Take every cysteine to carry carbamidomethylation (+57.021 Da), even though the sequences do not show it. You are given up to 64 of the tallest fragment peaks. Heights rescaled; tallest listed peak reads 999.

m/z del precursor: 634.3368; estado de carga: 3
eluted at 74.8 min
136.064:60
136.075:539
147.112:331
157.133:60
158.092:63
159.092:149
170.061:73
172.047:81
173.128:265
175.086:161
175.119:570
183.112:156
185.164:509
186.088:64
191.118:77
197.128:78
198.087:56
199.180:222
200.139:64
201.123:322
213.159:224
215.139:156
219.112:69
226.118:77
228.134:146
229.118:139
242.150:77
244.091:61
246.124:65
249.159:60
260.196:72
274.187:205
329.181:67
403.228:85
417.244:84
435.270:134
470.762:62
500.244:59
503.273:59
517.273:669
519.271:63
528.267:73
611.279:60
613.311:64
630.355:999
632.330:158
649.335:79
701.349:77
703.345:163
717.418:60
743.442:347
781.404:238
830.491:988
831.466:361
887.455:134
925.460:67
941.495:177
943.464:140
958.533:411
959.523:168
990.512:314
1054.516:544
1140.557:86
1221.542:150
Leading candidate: INKDTEELQSLLNEVR
Assignment confidence: confident
Close rivals: none found
Elemental formula: C80H137N23O30 | Mass error: -0.8 ppm | Matched intensity: 39% | Bond coverage: 9 of 15 | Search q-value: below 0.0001
Annotation:
630.36  y5
517.27  y4
175.12  y1
1054.52  b9-NH3
958.53  y8
743.44  y6
274.19  y2
941.50  y8-NH3
228.13  b2
943.46  b8
1140.56  b10-H2O
403.23  y3
701.35  b6
925.46  b8-H2O
329.18  int. LQS
200.14  a2
158.09  y1-NH3
470.76  y8-H2O(2+)
500.24  y4-NH3

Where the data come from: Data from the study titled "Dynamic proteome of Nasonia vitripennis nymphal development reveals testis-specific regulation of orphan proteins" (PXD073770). Species of origin: Nasonia vitripennis. Proteolysis: trypsin. The mass spectrometer was Q Exactive HF.